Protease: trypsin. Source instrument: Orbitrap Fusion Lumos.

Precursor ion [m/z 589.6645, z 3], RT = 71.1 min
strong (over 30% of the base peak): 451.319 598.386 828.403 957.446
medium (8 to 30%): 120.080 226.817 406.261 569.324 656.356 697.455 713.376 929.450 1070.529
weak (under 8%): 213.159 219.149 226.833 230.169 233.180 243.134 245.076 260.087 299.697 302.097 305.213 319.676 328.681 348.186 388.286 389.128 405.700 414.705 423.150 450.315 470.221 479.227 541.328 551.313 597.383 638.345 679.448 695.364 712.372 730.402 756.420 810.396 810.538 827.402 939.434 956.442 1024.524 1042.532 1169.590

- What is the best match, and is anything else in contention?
  [+304.2071]-TYSGDELVFK[+304.2071], almost certain, 99%

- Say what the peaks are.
  598.386: y2
957.446: b6
828.403: b5
451.319: y1
1070.529: b7
569.324: b2
697.455: y3
929.450: a6
406.261: b1
656.356: b3
713.376: b4
120.080: imm(F)
260.087: internal SGD
245.076: internal DE
1042.532: a7
305.213: whole tag
299.697: y2++
302.097: internal GDE
638.345: b3-H2O
389.128: internal SGDE
695.364: b4-H2O
810.396: b5-H2O
423.150: internal YSGD
1169.590: b8
939.434: b6-H2O
541.328: a2
243.134: internal EL
551.313: b2-H2O
810.538: y4
213.159: internal LV
679.448: y3-H2O

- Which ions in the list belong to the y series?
  y1, y2, y3 and y4.

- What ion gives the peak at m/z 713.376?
  mz=713.376; ion=b4; description=the first 4 residues (TYSG), charge 1+